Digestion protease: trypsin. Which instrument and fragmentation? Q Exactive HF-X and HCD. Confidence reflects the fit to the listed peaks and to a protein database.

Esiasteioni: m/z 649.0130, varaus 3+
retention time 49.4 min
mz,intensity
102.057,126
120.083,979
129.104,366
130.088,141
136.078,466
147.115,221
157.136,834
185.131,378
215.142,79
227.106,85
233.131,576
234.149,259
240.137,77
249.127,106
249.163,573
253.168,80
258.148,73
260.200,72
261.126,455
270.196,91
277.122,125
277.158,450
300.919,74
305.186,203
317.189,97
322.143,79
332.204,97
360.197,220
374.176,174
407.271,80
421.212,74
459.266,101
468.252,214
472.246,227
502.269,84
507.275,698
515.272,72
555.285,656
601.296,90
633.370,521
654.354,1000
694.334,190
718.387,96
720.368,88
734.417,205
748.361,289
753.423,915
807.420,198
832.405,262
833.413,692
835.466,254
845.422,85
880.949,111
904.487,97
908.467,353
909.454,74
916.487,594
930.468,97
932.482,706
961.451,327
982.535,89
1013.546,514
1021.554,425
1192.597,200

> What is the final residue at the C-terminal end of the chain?
K, that is, lysine.

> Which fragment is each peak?
147.115 = y1 +K, 234.149 = y2 +S, 305.186 = y3 +A, 468.252 = y4 +Y, 555.285 = y5 +S, 654.354 = y6 +V, 753.423 = y7 +V, 916.487 = y8 +Y, 1013.546 = y9 +P, 507.275 = y9++, 807.420 = y14++, 880.949 = y15++ +F, 185.131 = b2 +AI, 332.204 = b3 +F, 718.387 = b6 +EKE, 833.413 = b7 +D, 932.482 = b8 +V, 515.272 = b9++ +P, 1192.597 = b10 +Y, 129.104 = y1-H2O, 130.088 = y1-NH3, 157.136 = a2, 904.487 = a8, 233.131 = int PY-CO, 240.137 = int EK-H2O, 249.127 = int FE-CO, 258.148 = int EK, 261.126 = int PY, 277.122 = int FE, 322.143 = int SYA, 360.197 = int VPY, 421.212 = int VSYA, 459.266 = int VPYV, 472.246 = int KEDV, 102.057 = imm. E, 120.083 = imm. F, 136.078 = imm. Y

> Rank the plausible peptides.
#1 AIFEKEDVPYVVSYASK [99%]

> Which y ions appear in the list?
y1, y2, y3, y4, y5, y6, y7, y8, y9, y14 and y15.

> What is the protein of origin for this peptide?
Diaminopimelate decarboxylase (lysA, A0ABP2B7P8, Leuconostoc gasicomitatum), residues 46 to 62.